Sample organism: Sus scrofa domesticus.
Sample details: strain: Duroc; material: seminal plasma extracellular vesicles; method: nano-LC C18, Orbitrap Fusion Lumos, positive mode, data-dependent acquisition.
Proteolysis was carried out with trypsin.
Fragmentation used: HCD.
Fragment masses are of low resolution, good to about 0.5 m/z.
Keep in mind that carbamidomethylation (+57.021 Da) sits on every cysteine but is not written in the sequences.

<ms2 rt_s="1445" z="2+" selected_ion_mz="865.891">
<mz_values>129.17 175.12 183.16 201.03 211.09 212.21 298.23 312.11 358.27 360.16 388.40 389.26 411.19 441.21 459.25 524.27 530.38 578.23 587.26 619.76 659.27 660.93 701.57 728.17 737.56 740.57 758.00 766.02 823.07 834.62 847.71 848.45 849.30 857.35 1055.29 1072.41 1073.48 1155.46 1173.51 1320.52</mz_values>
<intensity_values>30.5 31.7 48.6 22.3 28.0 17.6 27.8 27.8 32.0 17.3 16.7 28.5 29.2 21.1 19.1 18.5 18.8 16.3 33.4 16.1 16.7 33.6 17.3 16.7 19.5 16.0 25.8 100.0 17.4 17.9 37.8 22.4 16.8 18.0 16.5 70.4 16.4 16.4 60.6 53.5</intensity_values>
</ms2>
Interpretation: AEPLFTGYCNHEHR - 0.99
Mods: only the fixed ones | Elemental formula: C75H107N23O23S | Monoisotopic mass: 1729.7631 Da | Share of listed intensity explained: 56% | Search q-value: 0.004 | Precursor neutral mass: 1729.767 Da | Specificity: one end was not made by the enzyme | Stretches of unproven order: A1-E2, G7-N10
Fragment ions: 766.02 [y_12^2], 1072.41 [y_8], 1173.51 [y_9], 1320.52 [y_10], 183.16 [b_2-18], 660.93 [y_10^2], 587.26 [y_9^2], 175.12 [y_1], 411.19 [b_4], 298.23 [b_3], 312.11 [y_2], 201.03 [b_2], 441.21 [y_3], 659.27 [b_6], 1155.46 [y_9-18], 1073.48 [y_8+i], 578.23 [y_4]